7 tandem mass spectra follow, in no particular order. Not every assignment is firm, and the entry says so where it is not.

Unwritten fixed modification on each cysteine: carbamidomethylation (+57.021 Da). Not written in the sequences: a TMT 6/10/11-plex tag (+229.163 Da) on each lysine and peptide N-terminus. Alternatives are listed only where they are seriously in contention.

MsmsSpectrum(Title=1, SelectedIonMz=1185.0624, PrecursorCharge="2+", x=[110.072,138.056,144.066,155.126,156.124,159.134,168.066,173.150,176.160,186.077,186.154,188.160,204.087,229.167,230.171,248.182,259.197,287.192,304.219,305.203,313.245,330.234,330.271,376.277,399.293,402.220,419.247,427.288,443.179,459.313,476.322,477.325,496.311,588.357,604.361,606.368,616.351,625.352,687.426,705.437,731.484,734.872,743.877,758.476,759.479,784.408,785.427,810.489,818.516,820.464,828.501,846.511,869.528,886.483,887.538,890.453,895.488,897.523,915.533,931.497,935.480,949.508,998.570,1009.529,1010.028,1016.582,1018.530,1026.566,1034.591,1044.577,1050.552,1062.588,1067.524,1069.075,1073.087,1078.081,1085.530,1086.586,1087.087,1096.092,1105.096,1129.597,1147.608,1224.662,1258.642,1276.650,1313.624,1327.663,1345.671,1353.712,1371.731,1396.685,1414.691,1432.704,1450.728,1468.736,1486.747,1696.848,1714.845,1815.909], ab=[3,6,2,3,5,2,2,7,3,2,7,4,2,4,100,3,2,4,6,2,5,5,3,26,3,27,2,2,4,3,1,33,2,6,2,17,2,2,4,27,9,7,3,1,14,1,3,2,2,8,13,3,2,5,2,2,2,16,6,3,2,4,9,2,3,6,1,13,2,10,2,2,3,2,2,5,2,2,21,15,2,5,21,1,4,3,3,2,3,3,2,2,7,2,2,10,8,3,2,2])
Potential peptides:
1) GDKS(+79.97)S(+79.97)EPTEDVETK (0.65)
2) GDKSS(+79.97)EPT(+79.97)EDVETK (0.20)
3) GDKS(+79.97)SEPT(+79.97)EDVETK (0.10)
Localization is not certain.
Fragment assignments, assuming the first: 230.17 whole tag; 477.33 y(2); 402.22 b(2); 705.44 y(4); 376.28 y(1); 1147.61 y(8); 606.37 y(3); 759.48 b(3); 828.50 b(4)-H3PO4; 731.48 a(3); 820.46 y(5); 588.36 y(3)-H2O; 1129.60 y(8)-H2O; 443.18 int. PTED; 1258.64 y(9)-H2O; 949.51 y(6); 287.19 b(1); 687.43 y(4)-H2O; 1345.67 y(10)-H3PO4; 1276.65 y(9); 931.50 y(6)-H2O; 459.31 y(2)-H2O; 259.20 a(1); 1050.55 y(7)

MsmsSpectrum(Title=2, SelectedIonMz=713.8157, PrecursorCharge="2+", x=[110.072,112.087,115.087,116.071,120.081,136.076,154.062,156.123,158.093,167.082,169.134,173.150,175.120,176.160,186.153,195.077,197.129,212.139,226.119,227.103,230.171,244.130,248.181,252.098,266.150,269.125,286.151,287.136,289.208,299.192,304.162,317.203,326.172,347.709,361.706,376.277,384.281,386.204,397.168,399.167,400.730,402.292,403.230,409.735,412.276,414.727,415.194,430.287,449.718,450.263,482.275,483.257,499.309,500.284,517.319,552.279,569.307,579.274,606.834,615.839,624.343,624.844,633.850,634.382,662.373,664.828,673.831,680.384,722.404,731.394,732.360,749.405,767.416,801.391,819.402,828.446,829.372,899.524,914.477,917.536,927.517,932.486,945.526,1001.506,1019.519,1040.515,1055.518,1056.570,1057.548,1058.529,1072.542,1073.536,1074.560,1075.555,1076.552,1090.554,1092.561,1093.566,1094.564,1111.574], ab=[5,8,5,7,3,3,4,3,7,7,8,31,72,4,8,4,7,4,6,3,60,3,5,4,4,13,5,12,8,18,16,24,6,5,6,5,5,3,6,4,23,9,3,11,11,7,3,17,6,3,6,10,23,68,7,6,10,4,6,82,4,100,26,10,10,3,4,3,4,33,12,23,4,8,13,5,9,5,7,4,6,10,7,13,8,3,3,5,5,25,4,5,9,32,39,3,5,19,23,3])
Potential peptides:
1) S(+79.97)LSYS(+79.97)PVER (0.95)
Fragment assignments: 175.12 y(1); 500.28 y(4); 230.17 whole tag; 499.31 b(3)-H3PO4; 304.16 y(2); 819.40 y(7)-H3PO4; 287.14 y(2)-NH3; 412.28 b(2)-H3PO4; 932.49 y(8)-H3PO4; 483.26 y(4)-NH3; 662.37 b(4)-H3PO4; 829.37 b(5)-H3PO4; 112.09 immonium R-NH3; 158.09 y(1)-NH3; 326.17 int. PVE; 397.17 b(1); 482.28 y(4)-H2O; 286.15 y(2)-H2O; 579.27 b(3)-H2O; 136.08 immonium Y; 664.83 parent-H3PO4++; 386.20 y(3)-NH3; 403.23 y(3)

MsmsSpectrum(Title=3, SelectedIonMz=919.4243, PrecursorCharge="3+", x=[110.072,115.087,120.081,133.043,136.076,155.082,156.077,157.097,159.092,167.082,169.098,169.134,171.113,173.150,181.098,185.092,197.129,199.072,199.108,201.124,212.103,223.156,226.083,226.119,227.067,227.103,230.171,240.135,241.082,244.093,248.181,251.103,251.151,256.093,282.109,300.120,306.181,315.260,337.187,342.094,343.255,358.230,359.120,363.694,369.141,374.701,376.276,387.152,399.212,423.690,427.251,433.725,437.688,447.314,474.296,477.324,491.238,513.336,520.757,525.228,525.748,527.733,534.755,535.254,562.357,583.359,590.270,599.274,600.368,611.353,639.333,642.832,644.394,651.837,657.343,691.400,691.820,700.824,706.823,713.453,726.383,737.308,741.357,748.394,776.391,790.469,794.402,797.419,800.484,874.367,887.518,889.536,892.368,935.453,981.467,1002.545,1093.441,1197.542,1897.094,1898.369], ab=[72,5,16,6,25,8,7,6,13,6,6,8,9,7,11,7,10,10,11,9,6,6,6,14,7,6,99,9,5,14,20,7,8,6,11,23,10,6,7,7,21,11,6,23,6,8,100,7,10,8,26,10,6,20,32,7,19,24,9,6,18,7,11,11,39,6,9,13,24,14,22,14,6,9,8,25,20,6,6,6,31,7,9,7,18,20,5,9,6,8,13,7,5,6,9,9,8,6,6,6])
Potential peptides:
1) LMHDAS(+79.97)DSEVDQDDVVEWK (0.98)
Fragment assignments: 376.28 y(1); 230.17 whole tag; 110.07 immonium H; 562.36 y(2); 474.30 b(2); 726.38 b(4); 691.40 y(3); 363.69 b(4)++; 343.26 b(1); 790.47 y(4); 491.24 b(7)-H3PO4++; 611.35 b(3); 599.27 b(9)-H3PO4++; 159.09 immonium W; 535.25 b(8)-H3PO4++ isotope; 534.76 b(8)-H3PO4++; 433.73 b(6)-H3PO4++; 399.21 b(5)++; 306.18 b(3)++; 797.42 b(5); 981.47 b(7)-H3PO4; 889.54 y(5); 359.12 int. DQD; 315.26 a(1); 583.36 a(3); 1197.54 b(9)-H3PO4

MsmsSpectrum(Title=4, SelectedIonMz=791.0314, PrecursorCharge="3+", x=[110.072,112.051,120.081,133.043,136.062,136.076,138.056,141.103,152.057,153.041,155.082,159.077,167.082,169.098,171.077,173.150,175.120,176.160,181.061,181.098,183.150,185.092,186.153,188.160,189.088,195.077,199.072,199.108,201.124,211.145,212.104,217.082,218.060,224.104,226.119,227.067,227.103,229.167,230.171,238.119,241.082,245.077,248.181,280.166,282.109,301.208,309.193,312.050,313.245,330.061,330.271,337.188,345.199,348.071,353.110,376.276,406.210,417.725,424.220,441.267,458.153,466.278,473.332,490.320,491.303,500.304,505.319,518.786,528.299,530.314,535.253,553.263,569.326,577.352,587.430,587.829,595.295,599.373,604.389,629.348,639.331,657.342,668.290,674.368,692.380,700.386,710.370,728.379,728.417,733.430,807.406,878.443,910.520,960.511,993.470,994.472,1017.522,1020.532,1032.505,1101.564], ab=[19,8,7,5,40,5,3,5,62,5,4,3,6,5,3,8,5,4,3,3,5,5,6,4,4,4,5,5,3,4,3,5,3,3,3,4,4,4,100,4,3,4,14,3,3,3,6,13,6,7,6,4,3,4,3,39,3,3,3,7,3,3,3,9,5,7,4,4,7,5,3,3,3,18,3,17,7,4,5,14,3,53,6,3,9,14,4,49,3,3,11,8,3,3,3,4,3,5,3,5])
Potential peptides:
1) PNSEAPLS(+79.97)GSEDADDSNK (0.85)
2) PNSEAPLSGS(+79.97)EDADDSNK (0.10)
Localization is not certain.
Fragment assignments, assuming the first: 230.17 whole tag; 657.34 b(4); 728.38 b(5); 376.28 y(1); 577.35 y(3); 629.35 a(4); 700.39 a(5); 807.41 y(5); 490.32 y(2); 692.38 y(4); 878.44 y(6); 528.30 b(3); 500.30 a(3); 441.27 b(2); 994.47 y(7) isotope; 710.37 b(5)-H2O; 639.33 b(4)-H2O; 993.47 y(7); 674.37 y(4)-H2O

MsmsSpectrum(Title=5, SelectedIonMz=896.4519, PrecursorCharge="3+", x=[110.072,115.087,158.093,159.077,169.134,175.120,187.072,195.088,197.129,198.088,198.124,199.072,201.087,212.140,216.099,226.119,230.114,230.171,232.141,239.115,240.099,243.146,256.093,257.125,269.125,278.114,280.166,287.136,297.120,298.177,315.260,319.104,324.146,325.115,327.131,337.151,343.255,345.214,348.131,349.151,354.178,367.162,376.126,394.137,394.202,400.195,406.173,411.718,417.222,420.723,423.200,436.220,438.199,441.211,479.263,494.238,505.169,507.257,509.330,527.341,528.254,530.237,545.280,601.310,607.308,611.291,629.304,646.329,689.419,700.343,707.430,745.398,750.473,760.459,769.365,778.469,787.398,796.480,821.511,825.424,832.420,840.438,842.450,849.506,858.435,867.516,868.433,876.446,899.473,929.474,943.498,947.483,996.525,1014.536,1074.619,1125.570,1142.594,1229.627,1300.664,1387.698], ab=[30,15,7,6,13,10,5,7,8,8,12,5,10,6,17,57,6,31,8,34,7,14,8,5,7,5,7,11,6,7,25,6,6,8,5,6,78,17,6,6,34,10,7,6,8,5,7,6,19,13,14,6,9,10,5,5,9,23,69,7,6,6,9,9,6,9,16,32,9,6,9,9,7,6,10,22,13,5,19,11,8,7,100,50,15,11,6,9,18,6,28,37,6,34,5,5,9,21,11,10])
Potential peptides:
1) LPS(+79.97)PTAAPQQSASQATPVTQGQGR (0.99)
Fragment assignments: 842.45 y(8); 343.26 b(1); 509.33 b(3)-H3PO4; 226.12 int. PQ; 849.51 b(7)-H3PO4; 947.48 b(7); 1014.54 y(10); 354.18 int. PQQ; 646.33 y(6); 230.17 whole tag; 943.50 y(9); 315.26 a(1); 778.47 b(6)-H3PO4; 1229.63 y(12); 417.22 y(4); 216.10 int. QS; 629.30 y(6)-NH3; 858.44 b(6)-H2O; 169.13 int. PV-CO; 787.40 b(5)-H2O; 198.12 int. PQ-CO; 825.42 y(8)-NH3; 287.14 int. QSA; 1300.66 b(10); 441.21 int. PQQS; 1387.70 b(11); 175.12 y(1); 1142.59 y(11); 876.45 b(6); 545.28 y(5); 745.40 y(7); 707.43 b(5)-H3PO4; 197.13 int. PV; 232.14 y(2); 198.09 int. QS-H2O; 280.17 int. TPV-H2O; 158.09 y(1)-NH3; 298.18 int. TPV; 269.13 int. QSA-H2O; 996.53 y(10)-H2O; 159.08 int. SA; 607.31 b(3); 528.25 y(5)-NH3; 230.11 int. TQ; 929.47 b(7)-H2O; 257.13 int. QQ; 1074.62 b(9)-H3PO4; 1125.57 y(11)-NH3; 400.20 y(4)-NH3

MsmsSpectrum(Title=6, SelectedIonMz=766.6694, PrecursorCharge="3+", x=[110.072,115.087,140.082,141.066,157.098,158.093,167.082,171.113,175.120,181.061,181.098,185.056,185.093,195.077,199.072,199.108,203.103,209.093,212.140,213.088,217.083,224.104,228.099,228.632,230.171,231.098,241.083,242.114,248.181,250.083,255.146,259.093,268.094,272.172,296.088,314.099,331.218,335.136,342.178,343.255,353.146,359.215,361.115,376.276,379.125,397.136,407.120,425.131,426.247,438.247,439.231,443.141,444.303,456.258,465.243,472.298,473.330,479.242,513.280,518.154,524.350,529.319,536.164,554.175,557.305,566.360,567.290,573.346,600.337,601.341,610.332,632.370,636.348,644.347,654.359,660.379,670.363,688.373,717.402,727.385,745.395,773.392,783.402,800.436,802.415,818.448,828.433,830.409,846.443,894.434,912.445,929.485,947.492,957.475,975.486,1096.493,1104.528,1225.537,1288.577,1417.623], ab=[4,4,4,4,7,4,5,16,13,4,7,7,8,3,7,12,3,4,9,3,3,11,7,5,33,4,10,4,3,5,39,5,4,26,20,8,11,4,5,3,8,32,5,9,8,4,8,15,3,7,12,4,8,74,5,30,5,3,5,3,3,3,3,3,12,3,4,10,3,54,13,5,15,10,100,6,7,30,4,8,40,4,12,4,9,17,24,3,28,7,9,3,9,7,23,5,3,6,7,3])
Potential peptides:
1) ELESGTEES(+79.97)DEEPTPSPR (0.99)
Fragment assignments: 654.36 y(6); 456.26 y(4); 601.34 b(3); 745.40 b(5); 255.15 y(2)-NH3; 230.17 whole tag; 359.22 b(1); 472.30 b(2); 688.37 b(4); 846.44 b(6); 272.17 y(2); 828.43 b(6)-H2O; 975.49 b(7); 818.45 a(6); 171.11 int. PT-CO; 636.35 y(6)-H2O; 175.12 y(1); 557.31 y(5); 783.40 y(7); 199.11 int. PT; 439.23 y(4)-NH3; 331.22 a(1); 241.08 int. EE-H2O; 573.35 a(3); 947.49 a(7); 912.45 y(8); 444.30 a(2); 185.09 int. PS; 727.39 b(5)-H2O; 894.43 y(8)-H2O; 957.48 b(7)-H2O; 157.10 int. PS-CO; 670.36 b(4)-H2O; 181.10 int. PT-H2O; 438.25 y(4)-H2O; 1288.58 b(10)-H3PO4; 199.07 int. ES-H2O; 660.38 a(4); 1225.54 y(11)-H3PO4; 259.09 int. EE; 1096.49 y(10)-H3PO4; 228.63 y(4)++; 167.08 int. PS-H2O; 342.18 y(3)-NH3; 717.40 a(5); 231.10 int. TE; 158.09 y(1)-NH3; 213.09 int. TE-H2O; 217.08 int. ES; 1104.53 b(8); 1417.62 b(11)-H3PO4; 203.10 int. TE-CO

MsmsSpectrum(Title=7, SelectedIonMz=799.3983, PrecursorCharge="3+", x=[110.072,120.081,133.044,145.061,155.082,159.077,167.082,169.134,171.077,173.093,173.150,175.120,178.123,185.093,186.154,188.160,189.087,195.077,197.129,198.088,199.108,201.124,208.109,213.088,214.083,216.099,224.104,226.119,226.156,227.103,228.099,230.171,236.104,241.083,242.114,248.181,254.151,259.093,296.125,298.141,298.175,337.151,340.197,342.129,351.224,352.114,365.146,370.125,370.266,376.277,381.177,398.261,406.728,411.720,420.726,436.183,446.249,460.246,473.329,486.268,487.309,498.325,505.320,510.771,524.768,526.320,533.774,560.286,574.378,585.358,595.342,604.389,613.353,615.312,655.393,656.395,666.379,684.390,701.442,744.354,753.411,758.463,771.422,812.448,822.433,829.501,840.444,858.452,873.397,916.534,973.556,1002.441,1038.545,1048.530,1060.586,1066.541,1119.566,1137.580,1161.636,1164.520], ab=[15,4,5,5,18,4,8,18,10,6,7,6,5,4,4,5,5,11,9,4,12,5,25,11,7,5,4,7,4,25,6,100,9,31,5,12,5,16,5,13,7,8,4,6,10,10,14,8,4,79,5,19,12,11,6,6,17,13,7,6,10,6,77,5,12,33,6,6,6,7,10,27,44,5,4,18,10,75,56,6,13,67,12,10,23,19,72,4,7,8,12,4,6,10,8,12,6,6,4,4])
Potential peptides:
1) PAQSASS(+79.97)PEATSGSAGPVEK (0.95)
Fragment assignments: 230.17 whole tag; 376.28 y(1); 505.32 y(2); 684.39 b(5); 840.44 b(7)-H3PO4; 758.46 y(5); 701.44 y(4); 613.35 b(4); 526.32 b(3); 604.39 y(3); 227.10 int. PE; 398.26 b(2); 829.50 y(6); 169.13 int. PV-CO; 155.08 int. GP; 656.40 a(5); 753.41 b(6)-H2O; 298.14 int. PEA; 199.11 int. PE-CO; 973.56 y(8); 771.42 b(6); 1066.54 b(9)-H3PO4; 351.22 y(4)++; 595.34 b(4)-H2O; 487.31 y(2)-H2O; 171.08 int. TS-H2O; 666.38 b(5)-H2O; 197.13 int. PV; 1060.59 y(9); 916.53 y(7); 226.12 int. AGP; 585.36 a(4); 1137.58 b(10)-H3PO4; 498.33 a(3); 173.09 int. AT; 254.15 int. GPV; 145.06 int. SG; 189.09 int. TS; 216.10 int. QS; 198.09 int. QS-H2O; 370.27 a(2); 1164.52 b(9); 1161.64 y(10); 159.08 int. SA

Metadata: The origin of the sample is Mus musculus. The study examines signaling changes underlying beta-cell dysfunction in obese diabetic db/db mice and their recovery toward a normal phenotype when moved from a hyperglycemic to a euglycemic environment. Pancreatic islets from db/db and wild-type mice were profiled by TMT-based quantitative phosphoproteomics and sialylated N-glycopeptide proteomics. Islet proteins digested, TMT labeled, sequential TiO2 enrichment of phosphopeptides and formerly sialylated N-linked glycopeptides; LC-MS/MS on Orbitrap Fusion Lumos and Q Exactive HF.